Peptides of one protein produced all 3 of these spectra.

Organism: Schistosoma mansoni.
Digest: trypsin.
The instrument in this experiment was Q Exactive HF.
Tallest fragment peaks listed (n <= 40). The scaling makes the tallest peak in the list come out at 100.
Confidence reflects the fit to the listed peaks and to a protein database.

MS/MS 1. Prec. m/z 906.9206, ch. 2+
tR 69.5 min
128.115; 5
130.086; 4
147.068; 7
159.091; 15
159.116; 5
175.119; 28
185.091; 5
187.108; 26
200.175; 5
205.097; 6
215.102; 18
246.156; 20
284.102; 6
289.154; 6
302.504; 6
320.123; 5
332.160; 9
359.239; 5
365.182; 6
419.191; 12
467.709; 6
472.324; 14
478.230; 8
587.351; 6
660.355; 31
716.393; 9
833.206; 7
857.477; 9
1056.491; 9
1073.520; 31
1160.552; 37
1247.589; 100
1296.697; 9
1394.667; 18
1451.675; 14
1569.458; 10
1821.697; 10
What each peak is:
175.119,y1
246.156,y2
359.239,y3
472.324,y4
587.351,y5
716.393,y6
1073.520,y9
1160.552,y10
1247.589,y11
1451.675,y13
215.102,b2
419.191,b4
1056.491,y9-NH3
187.108,a2
205.097,int(FG)
Top candidate: DVFGFSSNNEEDLIAR - near certain

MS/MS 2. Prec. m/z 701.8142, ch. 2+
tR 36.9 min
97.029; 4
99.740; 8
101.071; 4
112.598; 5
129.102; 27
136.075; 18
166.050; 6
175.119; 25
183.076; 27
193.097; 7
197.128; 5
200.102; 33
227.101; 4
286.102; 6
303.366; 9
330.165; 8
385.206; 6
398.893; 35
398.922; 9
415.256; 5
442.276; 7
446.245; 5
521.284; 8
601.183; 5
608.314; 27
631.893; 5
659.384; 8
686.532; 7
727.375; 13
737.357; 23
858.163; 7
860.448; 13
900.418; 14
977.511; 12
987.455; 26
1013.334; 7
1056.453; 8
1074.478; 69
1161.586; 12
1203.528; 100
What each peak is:
175.119,y1
521.284,y4
608.314,y5
737.357,y6
900.418,y7
987.455,y8
1074.478,y9
1203.528,y10
200.102,b2
183.076,b2-NH3
101.071,imm Q
136.075,imm Y
Top candidate: AQESSYESAFQR - near certain

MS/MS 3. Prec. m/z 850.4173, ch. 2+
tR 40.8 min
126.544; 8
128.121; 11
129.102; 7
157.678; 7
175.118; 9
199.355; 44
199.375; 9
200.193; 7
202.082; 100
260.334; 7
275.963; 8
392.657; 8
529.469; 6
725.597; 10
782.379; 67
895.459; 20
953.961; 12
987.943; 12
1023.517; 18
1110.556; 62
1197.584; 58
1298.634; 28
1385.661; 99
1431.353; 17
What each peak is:
175.118,y1
782.379,y7
895.459,y8
1023.517,y9
1110.556,y10
1197.584,y11
1298.634,y12
1385.661,y13
202.082,b2
Top candidate: SNISTSSQITTNSFGR - near certain

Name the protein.
Putative junctophilin (G4VRF7).

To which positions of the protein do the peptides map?
SNISTSSQITTNSFGR (301-316), AQESSYESAFQR (436-447), DVFGFSSNNEEDLIAR (500-515).

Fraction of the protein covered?
Of 1136 residues, they cover 44 (4%).